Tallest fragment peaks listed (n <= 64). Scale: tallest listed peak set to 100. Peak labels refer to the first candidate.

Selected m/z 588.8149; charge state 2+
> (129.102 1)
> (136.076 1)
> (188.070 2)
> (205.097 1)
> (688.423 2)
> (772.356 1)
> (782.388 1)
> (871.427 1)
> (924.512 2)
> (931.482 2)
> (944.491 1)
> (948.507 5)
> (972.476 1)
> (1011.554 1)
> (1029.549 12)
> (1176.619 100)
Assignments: y5 = 688.423; y7 = 948.507; b8 = 1011.554; y7-NH3 = 931.482; precursor = 1176.619
Peptide: VEMEIRPRF
Reliability: probable
Share of listed intensity explained: 81% | Bond coverage: 3 of 8 | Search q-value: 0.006 | Neutral mass: 1175.615 Da | Residues whose order the peaks leave open: V1-E2, M3-E4, I5-R8

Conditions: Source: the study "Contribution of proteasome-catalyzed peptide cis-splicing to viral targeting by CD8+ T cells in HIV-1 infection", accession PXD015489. The sample was prepared from Homo sapiens. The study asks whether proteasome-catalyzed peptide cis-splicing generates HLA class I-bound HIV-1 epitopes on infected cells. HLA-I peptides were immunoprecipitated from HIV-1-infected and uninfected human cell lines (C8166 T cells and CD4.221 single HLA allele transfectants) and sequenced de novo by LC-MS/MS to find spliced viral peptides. Experimental condition: strain: C8166; material: T cell line cells; treatment: uninfected; extract: HLA class I-bound peptides (W6/32 immunoprecipitation). No protease was added before measurement. Instrument for these spectra: Orbitrap Fusion Lumos.